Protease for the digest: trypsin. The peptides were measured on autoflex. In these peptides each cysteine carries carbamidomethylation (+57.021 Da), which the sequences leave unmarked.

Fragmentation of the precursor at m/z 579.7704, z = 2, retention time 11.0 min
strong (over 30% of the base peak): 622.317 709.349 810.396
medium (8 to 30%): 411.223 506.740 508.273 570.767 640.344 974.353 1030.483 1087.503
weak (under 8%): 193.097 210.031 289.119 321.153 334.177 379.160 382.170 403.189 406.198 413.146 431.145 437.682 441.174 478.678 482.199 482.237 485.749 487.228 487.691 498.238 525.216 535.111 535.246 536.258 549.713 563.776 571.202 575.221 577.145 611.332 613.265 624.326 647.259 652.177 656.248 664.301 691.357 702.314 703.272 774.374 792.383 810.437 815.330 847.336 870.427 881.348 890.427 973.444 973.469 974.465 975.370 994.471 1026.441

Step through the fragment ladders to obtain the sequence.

The precursor at m/z 579.7704 with charge 2+ has a neutral mass of 1157.526 Da.

With water plus a proton (19.018) as the starting point, the y ladder from the C-terminus reads:
y? 411.223: +392.205 = residues not identified by this step
y? 508.273: +97.050 = P
y? 622.317: +114.044 = N
y? 709.349: +87.032 = S
y? 810.396: +101.047 = T
y? 973.469: +163.073 = Y
y? 1030.483: +57.014 = G
y? 1087.503: +57.020 = G
Step from the last y ion to MH+: 71.03 = A

Result: AGGYTSNP{392.205}, incomplete where a mass is shown.

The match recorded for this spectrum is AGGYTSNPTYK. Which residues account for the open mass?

- TYK: calculated 392.206, observed 392.205
Whole peptide: calculated 1157.535 Da, measured 1157.526.

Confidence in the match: 0.99
Interpreted peaks: 379.160 internal GGYT | 411.223 y(3) | 487.228 y(8)(2+) | 506.740 y(9)-18(2+) | 508.273 y(4) | 535.246 y(10)-18(2+) | 570.767 parent-18(2+) | 622.317 y(5) | 709.349 y(6) | 792.383 y(7)-18 | 810.396 y(7) | 973.469 y(8) | 974.465 y(8) iso1 | 1030.483 y(9) | 1087.503 y(10)